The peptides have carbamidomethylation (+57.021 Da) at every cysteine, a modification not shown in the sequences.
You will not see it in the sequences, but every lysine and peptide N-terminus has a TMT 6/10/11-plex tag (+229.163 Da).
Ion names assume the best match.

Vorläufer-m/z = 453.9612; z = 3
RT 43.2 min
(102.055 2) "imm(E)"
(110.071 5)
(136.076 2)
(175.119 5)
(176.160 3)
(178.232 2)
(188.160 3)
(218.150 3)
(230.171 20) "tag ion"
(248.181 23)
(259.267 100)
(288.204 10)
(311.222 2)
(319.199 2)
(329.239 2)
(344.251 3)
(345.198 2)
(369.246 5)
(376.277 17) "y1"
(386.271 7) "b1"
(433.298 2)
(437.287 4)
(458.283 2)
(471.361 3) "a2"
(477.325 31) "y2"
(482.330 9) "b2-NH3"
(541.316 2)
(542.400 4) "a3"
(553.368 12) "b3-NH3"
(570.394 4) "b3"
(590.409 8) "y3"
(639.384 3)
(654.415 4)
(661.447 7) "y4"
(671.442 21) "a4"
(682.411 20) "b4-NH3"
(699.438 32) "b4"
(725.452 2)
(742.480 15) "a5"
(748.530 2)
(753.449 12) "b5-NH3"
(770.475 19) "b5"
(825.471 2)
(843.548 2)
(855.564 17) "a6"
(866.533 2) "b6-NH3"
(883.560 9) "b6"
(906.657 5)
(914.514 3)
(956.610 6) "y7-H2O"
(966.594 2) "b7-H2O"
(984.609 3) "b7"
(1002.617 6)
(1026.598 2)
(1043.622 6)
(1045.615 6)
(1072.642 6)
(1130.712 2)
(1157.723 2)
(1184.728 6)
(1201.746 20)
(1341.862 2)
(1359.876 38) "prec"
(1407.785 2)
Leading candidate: RLAEALTK [near certain]
Modifications: only the fixed ones; Elemental formula: C55[13C]8H112N14[15N]2O16; Bonds covered: 6 of 7; Taxon: Bacillus subtilis; Measured neutral mass: 1358.862 Da; Order not fixed by the main ion series: L2-A3

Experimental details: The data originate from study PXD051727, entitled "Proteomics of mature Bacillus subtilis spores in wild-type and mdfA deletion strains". The sample derives from Bacillus subtilis PY79. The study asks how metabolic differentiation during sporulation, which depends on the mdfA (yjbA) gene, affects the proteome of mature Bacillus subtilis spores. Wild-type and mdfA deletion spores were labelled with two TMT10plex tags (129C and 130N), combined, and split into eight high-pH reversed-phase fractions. Recorded for this sample: strain: PY79; material: mature spores; extract: high pH reversed-phase peptide fraction; fraction: 7. enzyme=trypsin. MS/MS acquired on Orbitrap Fusion.